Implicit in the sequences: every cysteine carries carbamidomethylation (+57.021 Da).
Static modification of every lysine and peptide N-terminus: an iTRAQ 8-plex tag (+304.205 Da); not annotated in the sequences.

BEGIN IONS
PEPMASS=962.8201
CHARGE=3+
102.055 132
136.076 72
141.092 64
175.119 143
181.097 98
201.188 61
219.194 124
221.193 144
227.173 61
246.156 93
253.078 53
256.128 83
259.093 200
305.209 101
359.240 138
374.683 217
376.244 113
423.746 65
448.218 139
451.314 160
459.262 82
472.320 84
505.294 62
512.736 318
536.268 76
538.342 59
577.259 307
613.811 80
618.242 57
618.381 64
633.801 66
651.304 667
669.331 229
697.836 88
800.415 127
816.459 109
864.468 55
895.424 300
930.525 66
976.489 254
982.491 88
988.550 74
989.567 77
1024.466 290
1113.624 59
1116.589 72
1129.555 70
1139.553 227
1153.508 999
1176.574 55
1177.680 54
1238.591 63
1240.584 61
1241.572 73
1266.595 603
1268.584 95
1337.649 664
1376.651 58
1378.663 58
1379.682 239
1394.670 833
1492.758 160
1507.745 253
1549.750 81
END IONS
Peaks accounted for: 1153.508 [b7], 1394.670 [y12], 651.304 [b3], 1337.649 [y11], 1266.595 [b8], 895.424 [b5], 1024.466 [b6], 976.489 [y8], 1507.745 [y13], 1379.682 [b9], 669.331 [y11²⁺], 1139.553 [y9], 259.093 [internal-EE], 1492.758 [b10], 175.119 [y1], 359.240 [y3], 102.055 [immonium E], 376.244 [b1], 816.459 [y7], 246.156 [y2], 697.836 [y12²⁺], 472.320 [y4], 256.128 [internal-GPT], 136.076 [immonium Y], 1240.584 [y10], 227.173 [internal-LL], 1376.651 [y12-H2O]
Shortlist:
1. ACDPFEELLLGPTYCSQEILAR (99%)
Modified residues: only the fixed ones | Elemental formula: C120[13C]7H200N31[15N]O40S2 | Monoisotopic mass: 2885.4246 Da | Precursor mass error: +4.8 ppm | Explained intensity: 67% | Cleavages seen: 17 of 21 | Observed mass: 2885.438 Da | Residues whose order the peaks leave open: C2-D3, P4-F5, S16-E18

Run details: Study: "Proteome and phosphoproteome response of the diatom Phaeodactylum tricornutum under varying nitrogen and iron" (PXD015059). In terms of species, the sample is from Phaeodactylum tricornutum. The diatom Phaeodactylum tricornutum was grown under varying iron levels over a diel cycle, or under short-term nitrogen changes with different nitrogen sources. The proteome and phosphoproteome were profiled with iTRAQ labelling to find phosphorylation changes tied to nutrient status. Trypsin digestion, iTRAQ 8-plex labelling, fractionation, IMAC phosphopeptide enrichment for phospho runs, LC-MS/MS on LTQ Orbitrap Velos or Velos Pro. Sample details: material: cells. Proteolytic enzyme: trypsin. Tandem mass spectra were obtained on LTQ Orbitrap Velos.